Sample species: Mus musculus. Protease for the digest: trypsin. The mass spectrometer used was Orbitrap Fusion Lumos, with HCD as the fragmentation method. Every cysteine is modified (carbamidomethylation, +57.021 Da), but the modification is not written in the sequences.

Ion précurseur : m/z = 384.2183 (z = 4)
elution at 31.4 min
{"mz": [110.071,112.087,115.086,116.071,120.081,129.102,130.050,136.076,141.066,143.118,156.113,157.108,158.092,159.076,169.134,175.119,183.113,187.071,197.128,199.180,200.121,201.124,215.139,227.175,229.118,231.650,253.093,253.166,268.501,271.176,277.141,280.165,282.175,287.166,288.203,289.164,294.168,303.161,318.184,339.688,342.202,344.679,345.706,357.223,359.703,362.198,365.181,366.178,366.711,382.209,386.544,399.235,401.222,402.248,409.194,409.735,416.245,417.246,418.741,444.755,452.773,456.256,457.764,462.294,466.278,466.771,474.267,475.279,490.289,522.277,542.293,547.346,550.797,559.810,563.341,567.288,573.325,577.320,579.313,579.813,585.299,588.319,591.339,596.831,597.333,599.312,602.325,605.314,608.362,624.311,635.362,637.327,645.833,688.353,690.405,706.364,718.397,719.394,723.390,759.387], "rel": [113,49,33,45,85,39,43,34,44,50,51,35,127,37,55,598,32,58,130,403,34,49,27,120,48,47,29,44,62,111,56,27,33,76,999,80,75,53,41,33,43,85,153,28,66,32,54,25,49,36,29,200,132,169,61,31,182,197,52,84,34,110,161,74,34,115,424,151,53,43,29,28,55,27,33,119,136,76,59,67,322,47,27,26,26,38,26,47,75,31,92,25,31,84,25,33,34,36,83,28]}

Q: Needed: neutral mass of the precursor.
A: 1532.844 Da, obtained as 4 × (m/z − 1.00728).

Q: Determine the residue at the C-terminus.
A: Arginine, i.e. R.

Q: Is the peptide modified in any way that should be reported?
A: No modifications to list.

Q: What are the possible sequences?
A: LLDHRPVTQGEIR
Assignment confidence: firm, 99%

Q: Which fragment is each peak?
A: 110.071 (imm H); 112.087 (imm R-NH3); 157.108 (y_1-H2O); 158.092 (y_1-NH3); 159.076 (int GE-CO); 169.134 (int PV-CO); 175.119 (y_1); 183.113 (int VT-H2O); 187.071 (int GE); 197.128 (int PV); 199.180 (a_2); 200.121 (y_3-H2O++); 201.124 (int VT); 227.175 (b_2); 229.118 (int LD); 253.093 (int DH); 271.176 (y_2-NH3); 288.203 (y_2); 294.168 (int HR); 318.184 (b_5++); 342.202 (b_3); 366.178 (int LDH); 366.711 (b_6++); 399.235 (y_3-H2O); 409.194 (int DHR); 416.245 (b_7++); 417.246 (y_3); 456.256 (y_4-H2O); 457.764 (b_8-H2O++); 466.771 (b_8++); 474.267 (y_4); 490.289 (int HRPV); 522.277 (int LDHR); 550.797 (b_10-NH3++); 585.299 (y_5-NH3); 588.319 (y_10-NH3++); 596.831 (y_10++); 597.333 (y_10++ iso1); 602.325 (y_5); 635.362 (b_5); 645.833 (y_11-NH3++)

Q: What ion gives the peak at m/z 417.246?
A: m/z 417.246 is assigned as y_3, that is, the last 3 residues (EIR), charge 1+.

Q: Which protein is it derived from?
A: Biogenesis of lysosome-related organelles complex 1 subunit 5 (Bloc1s5, Q8R015), residues 44 to 56.

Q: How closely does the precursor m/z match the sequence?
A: Since the calculated m/z is 384.2179, the error works out to +1.2 ppm.

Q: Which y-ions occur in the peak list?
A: y1, y2, y3, y4, y5 and y10.